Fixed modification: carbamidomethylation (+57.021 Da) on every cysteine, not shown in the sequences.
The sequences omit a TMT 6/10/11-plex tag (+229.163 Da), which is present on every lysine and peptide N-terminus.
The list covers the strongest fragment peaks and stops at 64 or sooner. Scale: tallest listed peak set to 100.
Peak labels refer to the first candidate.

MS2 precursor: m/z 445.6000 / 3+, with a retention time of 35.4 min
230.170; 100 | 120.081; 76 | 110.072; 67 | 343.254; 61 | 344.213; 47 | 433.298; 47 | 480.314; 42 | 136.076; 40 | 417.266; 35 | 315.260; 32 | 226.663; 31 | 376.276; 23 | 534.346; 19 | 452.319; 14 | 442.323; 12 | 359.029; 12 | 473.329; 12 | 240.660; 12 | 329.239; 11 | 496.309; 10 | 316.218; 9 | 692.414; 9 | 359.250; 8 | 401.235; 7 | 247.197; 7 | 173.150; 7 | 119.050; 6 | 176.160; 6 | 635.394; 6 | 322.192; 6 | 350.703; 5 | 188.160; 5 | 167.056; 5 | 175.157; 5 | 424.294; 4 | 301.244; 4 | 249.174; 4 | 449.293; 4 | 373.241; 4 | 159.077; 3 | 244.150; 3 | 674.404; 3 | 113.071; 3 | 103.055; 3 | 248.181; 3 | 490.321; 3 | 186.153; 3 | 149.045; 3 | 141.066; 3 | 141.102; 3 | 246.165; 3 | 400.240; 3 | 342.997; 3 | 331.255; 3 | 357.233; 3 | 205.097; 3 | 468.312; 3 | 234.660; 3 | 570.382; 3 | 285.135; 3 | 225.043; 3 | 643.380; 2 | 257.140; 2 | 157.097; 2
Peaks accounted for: H immonium at 110.072 | F immonium at 120.081 | GT-H2O internal at 141.066 | GT internal at 159.077 | FG internal at 205.097 | tag ion at 230.170 | a1 at 315.260 | b3^2+ at 322.192 | b1 at 343.254 | b4^2+ at 350.703 | y1-NH3 at 359.250 | y1 at 376.276 | y2 at 433.298 | a2 at 468.312 | b2 at 496.309 | y3 at 534.346 | y4 at 635.394 | b3 at 643.380 | y5-H2O at 674.404 | y5 at 692.414
Suggested sequence: IH[+15.9949]FGTTGK, tentative, 40%
Measured neutral mass: 1333.778 Da

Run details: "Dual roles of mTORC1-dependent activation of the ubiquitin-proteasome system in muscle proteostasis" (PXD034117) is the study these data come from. Sample organism: Mus musculus. Cleavage enzyme: trypsin. Spectra were acquired on Q Exactive HF.